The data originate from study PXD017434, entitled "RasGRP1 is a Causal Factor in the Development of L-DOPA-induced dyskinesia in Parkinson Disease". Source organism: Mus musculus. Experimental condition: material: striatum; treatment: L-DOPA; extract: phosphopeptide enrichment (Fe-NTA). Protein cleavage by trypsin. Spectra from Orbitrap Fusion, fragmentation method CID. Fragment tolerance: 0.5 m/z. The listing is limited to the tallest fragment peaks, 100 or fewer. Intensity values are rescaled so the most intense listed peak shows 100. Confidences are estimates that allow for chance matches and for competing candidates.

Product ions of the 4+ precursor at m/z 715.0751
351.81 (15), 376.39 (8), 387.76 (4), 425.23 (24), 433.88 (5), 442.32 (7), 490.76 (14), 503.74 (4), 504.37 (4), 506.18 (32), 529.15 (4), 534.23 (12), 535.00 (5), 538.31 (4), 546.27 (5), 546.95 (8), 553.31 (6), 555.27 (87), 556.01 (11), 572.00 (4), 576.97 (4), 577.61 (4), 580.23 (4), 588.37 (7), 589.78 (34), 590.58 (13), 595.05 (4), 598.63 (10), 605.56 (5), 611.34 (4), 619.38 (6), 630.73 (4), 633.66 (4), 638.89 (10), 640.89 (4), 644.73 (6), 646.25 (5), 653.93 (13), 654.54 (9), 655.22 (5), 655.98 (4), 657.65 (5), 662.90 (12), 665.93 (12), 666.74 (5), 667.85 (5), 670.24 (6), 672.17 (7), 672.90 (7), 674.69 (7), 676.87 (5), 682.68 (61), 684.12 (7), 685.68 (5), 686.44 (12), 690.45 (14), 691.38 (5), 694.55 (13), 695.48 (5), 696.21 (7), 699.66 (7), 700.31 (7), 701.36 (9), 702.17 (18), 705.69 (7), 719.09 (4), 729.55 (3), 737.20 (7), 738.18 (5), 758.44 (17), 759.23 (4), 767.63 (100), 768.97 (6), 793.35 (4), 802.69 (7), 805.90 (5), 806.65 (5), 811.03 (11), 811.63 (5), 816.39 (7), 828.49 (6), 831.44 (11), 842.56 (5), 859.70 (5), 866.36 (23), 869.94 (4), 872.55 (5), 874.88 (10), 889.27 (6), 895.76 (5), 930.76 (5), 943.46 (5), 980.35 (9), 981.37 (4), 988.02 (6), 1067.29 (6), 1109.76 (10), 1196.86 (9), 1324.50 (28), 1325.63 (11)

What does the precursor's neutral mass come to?
(m/z − 1.00728) × 4 = 2856.271 Da.

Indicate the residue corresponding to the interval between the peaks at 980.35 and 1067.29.
The observed gap, 86.94, agrees with the residue mass of serine (S), 87.03.

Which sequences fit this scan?
1. (tmt)-SEMC(cam)ENSEQPQAQPET(ph)PTQK(tmt) 0.99

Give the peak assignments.
y1 376.39
y2 504.37
y4^2 351.81
y7 1109.76
y7^2 555.27
y11^2 767.63
y12^2 831.44
b4 737.20
b6 980.35
b6^2 490.76
b7 1067.29
b7^2 534.23
b9 1324.50
b9^2 662.90
b12^2 811.03
b13^2 874.88
y7-H3PO4^2 506.18
y11-H2O^2 758.44
y4 or b10-H2O^2 702.17
b6+i 981.37
b9+i 1325.63

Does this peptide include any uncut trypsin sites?
The peptide contains none.

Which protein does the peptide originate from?
Reticulon-3 (Rtn3, Q9ES97), residues 509 to 528.

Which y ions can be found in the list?
y1, y2, y4, y7, y11 and y12.

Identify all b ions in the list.
b4, b6, b7, b9, b12 and b13.